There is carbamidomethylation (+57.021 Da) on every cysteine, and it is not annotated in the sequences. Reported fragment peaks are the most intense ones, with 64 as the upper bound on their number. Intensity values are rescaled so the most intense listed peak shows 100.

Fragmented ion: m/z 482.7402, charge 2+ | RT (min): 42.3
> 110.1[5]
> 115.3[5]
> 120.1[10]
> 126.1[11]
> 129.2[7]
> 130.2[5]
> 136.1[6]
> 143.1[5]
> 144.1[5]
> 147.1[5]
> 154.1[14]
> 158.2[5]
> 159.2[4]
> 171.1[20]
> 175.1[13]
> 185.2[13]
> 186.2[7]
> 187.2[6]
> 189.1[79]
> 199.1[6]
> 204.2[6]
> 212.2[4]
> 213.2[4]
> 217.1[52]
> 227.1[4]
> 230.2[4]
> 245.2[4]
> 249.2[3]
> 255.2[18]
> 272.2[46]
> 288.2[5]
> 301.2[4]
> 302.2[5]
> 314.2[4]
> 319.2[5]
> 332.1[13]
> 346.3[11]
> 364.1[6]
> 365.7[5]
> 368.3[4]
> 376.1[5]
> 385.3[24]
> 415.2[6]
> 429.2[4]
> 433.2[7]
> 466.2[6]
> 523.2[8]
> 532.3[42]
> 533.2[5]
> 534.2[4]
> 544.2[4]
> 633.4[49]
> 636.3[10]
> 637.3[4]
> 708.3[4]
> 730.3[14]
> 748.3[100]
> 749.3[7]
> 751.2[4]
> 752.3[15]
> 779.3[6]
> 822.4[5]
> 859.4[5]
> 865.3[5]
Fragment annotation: 120.1 (immonium F), 158.2 (y1-NH3), 175.1 (y1), 189.1 (a2), 199.1 (b2-H2O), 217.1 (b2), 255.2 (y2-NH3), 272.2 (y2), 314.2 (b3-H2O), 332.1 (b3), 368.3 (y3-NH3), 385.3 (y3), 415.2 (b4-H2O), 433.2 (b4), 532.3 (y4), 533.2 (y4 M+1), 633.4 (y5), 730.3 (y6-H2O), 748.3 (y6), 749.3 (y6 M+1), 859.4 (y7-H2O)
Top hit: SEDTFIPR (99%)
PTMs: none
Formula: C42H65N11O15
Share of listed intensity explained: 65%
Backbone bonds with an ion: 6 of 7
Measured neutral mass: 963.466 Da
Order not shown by the fragments: S1-E2

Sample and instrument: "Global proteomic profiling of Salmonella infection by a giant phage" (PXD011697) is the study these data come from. organism=Salmonella phage SPN3US. Conditions of this sample: material: cells; medium: M9CA medium with glucose. Digested with trypsin. Run on Orbitrap Fusion Lumos. Low-resolution MS/MS; allow 0.5 m/z on fragment masses.